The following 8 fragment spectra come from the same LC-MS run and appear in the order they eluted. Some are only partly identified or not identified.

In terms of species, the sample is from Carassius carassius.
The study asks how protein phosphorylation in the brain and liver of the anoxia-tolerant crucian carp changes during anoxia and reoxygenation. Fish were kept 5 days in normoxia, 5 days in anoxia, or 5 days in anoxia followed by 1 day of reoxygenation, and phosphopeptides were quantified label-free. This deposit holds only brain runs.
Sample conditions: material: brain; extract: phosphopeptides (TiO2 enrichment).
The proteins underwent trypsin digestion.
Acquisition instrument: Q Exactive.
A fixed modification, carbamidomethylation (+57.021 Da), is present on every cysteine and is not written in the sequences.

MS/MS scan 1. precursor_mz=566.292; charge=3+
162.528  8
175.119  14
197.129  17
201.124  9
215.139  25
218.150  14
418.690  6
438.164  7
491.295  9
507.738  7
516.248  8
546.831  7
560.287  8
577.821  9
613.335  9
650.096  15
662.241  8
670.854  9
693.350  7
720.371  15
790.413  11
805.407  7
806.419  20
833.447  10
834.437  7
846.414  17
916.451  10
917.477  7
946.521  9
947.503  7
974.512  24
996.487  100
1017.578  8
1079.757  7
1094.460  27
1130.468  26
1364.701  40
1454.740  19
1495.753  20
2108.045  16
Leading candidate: EINN(+0.98)AHAILNDSTKR
Match confidence: 95%
Could also be: none in contention
Theoretical neutral mass: 1695.8540 Da | Matched intensity: 27% | Protein: DnaJ homolog subfamily C member 5 (LOC113076448, A0A6P6N773)
Ion assignments:
mz,ion
175.12,y1
491.30,y4
720.37,y6
833.45,y7
946.52,y8
1017.58,y9
577.82,y10++
613.34,y11++
670.85,y12++
1454.74,y13
846.41,b8-H2O
215.14,a2
560.29,prec-H2O+++

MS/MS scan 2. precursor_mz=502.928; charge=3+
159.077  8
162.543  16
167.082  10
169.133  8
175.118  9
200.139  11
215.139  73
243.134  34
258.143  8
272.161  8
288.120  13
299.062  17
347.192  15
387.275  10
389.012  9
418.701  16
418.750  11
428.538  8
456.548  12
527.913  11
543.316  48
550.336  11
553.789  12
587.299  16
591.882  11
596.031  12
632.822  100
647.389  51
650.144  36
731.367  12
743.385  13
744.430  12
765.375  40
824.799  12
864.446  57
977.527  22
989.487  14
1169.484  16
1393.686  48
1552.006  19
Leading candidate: LESAEIVAEPVAEK + a sodium ion in place of a proton (+21.982 Da) (site open)
Match confidence: 90%
Could also be: none in contention
Protein: Microtubule-associated protein 1B-like isoform X1 (LOC113066880, A0A6P6ME03)
Ion assignments:
mz,ion
347.19,y3
543.32,y5
272.16,y5++
765.38,y7
864.45,y8
977.53,y9
553.79,y10++
632.82,y12++
1393.69,y13
243.13,b2
258.14,y2-H2O
215.14,a2
159.08,internal SA
288.12,internal ESA

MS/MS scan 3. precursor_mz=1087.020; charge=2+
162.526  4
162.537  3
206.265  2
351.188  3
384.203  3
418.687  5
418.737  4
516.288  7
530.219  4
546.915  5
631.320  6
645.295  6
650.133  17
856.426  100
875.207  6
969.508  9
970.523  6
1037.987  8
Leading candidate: NTSDANSCQIIIPQN(+0.98)QVNR
Match confidence: 55%
Could also be: none in contention
Ion assignments:
mz,ion
516.29,y4
631.32,y5
856.43,y7
969.51,y8

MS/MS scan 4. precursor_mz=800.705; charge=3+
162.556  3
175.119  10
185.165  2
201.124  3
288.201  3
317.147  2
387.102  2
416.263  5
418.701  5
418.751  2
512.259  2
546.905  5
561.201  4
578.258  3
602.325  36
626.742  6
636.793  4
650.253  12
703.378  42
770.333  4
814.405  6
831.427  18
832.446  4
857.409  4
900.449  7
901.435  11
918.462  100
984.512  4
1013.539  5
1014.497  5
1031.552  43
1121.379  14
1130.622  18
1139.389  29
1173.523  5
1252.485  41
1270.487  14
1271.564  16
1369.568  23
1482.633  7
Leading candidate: DLNRSDS(+79.97)DSSLVISQTGEQLR
Match confidence: 45%
Could also be: DLNRS(+79.97)DSDSSLVISQTGEQLR [40%]; DLNRSDSDS(+79.97)SLVISQTGEQLR [10%]
Protein: Stromal interaction molecule 1-like isoform X1 (LOC113114907, A0A6P6QWL4)
Ion assignments (best match):
mz,ion
175.12,y1
288.20,y2
416.26,y3
602.33,y5
703.38,y6
831.43,y7
918.46,y8
1031.55,y9
1130.62,y10
1270.49,b11
1369.57,b12
1482.63,b13
814.41,y7-NH3
900.45,y8-H2O
901.44,y8-NH3
1013.54,y9-H2O
770.33,b7-H3PO4
1139.39,b10-H2O
1252.49,b11-H2O
626.74,b11-H2O++
1271.56,b12-H3PO4
201.12,a2
317.15,internal SQT

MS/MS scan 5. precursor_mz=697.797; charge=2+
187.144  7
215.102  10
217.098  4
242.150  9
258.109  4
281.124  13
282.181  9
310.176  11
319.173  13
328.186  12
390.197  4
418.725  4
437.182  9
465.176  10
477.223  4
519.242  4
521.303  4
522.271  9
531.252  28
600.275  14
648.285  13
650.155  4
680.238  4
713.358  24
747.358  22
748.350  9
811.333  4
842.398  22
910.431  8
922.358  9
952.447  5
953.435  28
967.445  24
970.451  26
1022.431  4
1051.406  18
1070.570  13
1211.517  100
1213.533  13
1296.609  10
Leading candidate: LS(+79.97)FGYVEEENK
Match confidence: 90%
Could also be: none in contention
Theoretical neutral mass: 1393.5803 Da | Matched intensity: 14% | Protein: Uncharacterized protein C7orf57-like (LOC113050809, A0A6P6KCD5)
Ion assignments:
mz,ion
390.20,y3
519.24,y4
648.29,y5
747.36,y6
910.43,y7
967.45,y8

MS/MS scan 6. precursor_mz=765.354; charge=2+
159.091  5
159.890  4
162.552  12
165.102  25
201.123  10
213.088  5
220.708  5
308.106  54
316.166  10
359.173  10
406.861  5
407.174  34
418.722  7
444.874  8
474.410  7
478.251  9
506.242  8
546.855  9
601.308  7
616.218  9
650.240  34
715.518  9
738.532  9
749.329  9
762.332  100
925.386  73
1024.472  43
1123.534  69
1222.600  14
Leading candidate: FCVVVYPMED(+14.02)EK
Match confidence: 15%
Could also be: FCVVVYPME(+14.02)DEK [10%]; FCVVVYPMEDE(+14.02)K [10%]
Ion assignments (best match):
mz,ion
762.33,y6
1024.47,y8
1123.53,y9
1222.60,y10
308.11,b2
407.17,b3
506.24,b4
359.17,internal CVV

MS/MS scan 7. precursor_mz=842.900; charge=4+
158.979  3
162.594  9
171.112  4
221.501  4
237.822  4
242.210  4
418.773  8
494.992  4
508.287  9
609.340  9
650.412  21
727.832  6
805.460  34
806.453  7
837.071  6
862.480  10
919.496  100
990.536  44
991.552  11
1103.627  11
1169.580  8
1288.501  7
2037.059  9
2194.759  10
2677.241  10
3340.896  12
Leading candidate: GILNN(+0.98)GHSFQVDFTDDNNSSTLAGGPVTGIYR via the M+1 peak
Match confidence: 55%
Could also be: GILNNGHSFQVDFTDDN(+0.98)NSSTLAGGPVTGIYR via the M+1 peak [10%]; GILNNGHSFQVDFTDDNN(+0.98)SSTLAGGPVTGIYR via the M+1 peak [10%]; GILN(+0.98)NGHSFQVDFTDDNNSSTLAGGPVTGIYR via the M+1 peak [10%]
Ion assignments (best match):
mz,ion
508.29,y4
609.34,y5
805.46,y7
862.48,y8
919.50,y9
990.54,y10
1103.63,y11
171.11,b2

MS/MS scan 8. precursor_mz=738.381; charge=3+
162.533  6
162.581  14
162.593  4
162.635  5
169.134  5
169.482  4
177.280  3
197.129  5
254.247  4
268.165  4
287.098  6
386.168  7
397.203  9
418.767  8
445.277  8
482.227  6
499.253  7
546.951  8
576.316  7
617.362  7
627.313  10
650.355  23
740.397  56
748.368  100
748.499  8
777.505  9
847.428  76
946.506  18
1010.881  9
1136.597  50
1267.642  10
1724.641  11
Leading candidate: N(+0.98)GNVIQIPVAEMVVGDMAQVK
Match confidence: 75%
Could also be: NGN(+0.98)VIQIPVAEMVVGDMAQVK [20%]
Ion assignments (best match):
mz,ion
445.28,y4
576.32,y5
748.37,y7
847.43,y8
946.51,y9
287.10,b3
386.17,b4
499.25,b5
627.31,b6
740.40,b7
1136.60,b11
1267.64,b12
482.23,b5-NH3
169.13,internal PV-CO
197.13,internal PV
268.17,internal PVA